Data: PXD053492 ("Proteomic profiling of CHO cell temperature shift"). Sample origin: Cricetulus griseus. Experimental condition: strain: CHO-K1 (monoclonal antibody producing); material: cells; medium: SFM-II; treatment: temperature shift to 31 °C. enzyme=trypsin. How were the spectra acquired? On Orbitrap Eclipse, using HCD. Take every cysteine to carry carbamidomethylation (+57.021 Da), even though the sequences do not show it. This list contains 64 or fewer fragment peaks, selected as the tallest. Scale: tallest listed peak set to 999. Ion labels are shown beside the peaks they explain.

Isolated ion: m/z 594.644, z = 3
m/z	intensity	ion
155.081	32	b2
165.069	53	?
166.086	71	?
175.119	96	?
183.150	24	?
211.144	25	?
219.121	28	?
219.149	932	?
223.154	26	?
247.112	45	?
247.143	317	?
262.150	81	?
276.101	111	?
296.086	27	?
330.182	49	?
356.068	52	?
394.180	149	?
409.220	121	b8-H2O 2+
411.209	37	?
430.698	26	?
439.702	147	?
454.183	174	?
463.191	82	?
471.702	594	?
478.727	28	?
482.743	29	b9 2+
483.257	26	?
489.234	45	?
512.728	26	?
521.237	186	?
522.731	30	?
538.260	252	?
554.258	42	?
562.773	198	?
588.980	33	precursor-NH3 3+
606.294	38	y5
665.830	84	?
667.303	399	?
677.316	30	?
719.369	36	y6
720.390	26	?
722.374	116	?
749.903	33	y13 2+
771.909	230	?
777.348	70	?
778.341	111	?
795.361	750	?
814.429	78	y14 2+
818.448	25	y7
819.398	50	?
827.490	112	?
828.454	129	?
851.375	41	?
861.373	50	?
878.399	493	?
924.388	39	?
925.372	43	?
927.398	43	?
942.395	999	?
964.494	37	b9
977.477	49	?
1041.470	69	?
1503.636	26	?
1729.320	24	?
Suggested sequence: GPEGRPLQEVIMEQAK (90%)
Modified residues: none; Molecular formula: C76H128N22O25S; Monoisotopic mass: 1780.9142 Da; Explained intensity: 5%; From protein: Complex I intermediate-associated protein 30, mitochondrial (Ndufaf1, G3H103); Precursor neutral mass: 1780.910 Da
Probable co-eluting peptide: FVM(ox)QEEFSR (2+), giving y1 175.119, b2 247.143, y2 262.150, b3 394.180, y4 538.260, y5 667.303, y6 795.361, b7 927.398, y7 942.395, y8 1041.470